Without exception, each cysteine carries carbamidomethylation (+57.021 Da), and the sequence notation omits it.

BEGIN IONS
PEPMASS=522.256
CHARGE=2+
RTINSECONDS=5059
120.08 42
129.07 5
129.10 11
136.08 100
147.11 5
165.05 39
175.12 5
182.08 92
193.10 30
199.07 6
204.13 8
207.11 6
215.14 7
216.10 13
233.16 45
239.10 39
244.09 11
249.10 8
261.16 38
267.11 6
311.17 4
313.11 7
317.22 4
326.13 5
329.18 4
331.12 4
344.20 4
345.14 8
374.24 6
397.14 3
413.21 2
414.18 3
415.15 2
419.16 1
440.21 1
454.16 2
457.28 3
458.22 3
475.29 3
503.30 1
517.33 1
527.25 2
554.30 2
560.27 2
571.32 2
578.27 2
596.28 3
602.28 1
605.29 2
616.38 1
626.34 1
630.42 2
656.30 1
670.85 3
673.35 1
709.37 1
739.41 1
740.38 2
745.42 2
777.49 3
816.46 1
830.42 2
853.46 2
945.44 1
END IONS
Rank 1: LFLTNESGY
Certainty: possible
Not ruled out: LFITNESGY (possible)
The sequence fits with Ile and with Leu.
Observed mass: 1042.497 Da
What each peak is, assuming the first: imm Y (136.08) | y1 (182.08) | a2 (233.16) | imm F (120.08) | y2 (239.10) | b2 (261.16) | int. TN (216.10) | int. NE (244.09) | int. TNE (345.14) | int. LT (215.14) | int. NES-H2O (313.11) | b3 (374.24) | y3 (326.13) | int. LTN-H2O (311.17) | int. LTN (329.18) | int. NES (331.12) | int. LTNE (458.22) | b4 (475.29) | b4-H2O (457.28) | b5-H2O (571.32)

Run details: The study's record names Homo sapiens and Mus musculus. Enzyme used for proteolysis: trypsin. Measurements were performed with Orbitrap Exploris 480 as the instrument.